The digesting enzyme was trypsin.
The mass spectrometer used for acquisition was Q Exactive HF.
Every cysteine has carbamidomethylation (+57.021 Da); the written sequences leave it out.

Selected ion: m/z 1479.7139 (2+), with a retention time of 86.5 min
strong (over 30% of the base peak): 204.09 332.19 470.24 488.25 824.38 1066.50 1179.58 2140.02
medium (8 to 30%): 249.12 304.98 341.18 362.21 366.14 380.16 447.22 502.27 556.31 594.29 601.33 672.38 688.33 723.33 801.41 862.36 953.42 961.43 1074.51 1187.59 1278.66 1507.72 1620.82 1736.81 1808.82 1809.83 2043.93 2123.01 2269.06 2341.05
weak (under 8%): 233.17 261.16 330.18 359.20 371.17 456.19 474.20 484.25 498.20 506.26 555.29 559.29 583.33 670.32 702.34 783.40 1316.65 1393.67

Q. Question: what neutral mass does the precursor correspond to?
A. Take the m/z, subtract 1.00728, multiply what remains by 2, and you get 2957.413 Da.

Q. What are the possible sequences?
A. GTVTFIAEPGSYDINDVILETEFDGQK, 99%

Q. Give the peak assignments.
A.
233.17	FI-CO internal
249.12	TF internal
261.16	FI internal
332.19	y3
341.18	b4-H2O
359.20	b4
362.21	TFI internal
447.22	y4
488.25	b5-H2O
506.26	b5
594.29	y5
601.33	b6-H2O
672.38	b7-H2O
723.33	y6
801.41	b8-H2O
824.38	y7
953.42	y8
1066.50	y9
1179.58	y10
1278.66	y11
1393.67	y12
1507.72	y13
1620.82	y14
2123.01	y19-NH3
2140.02	y19
2269.06	y20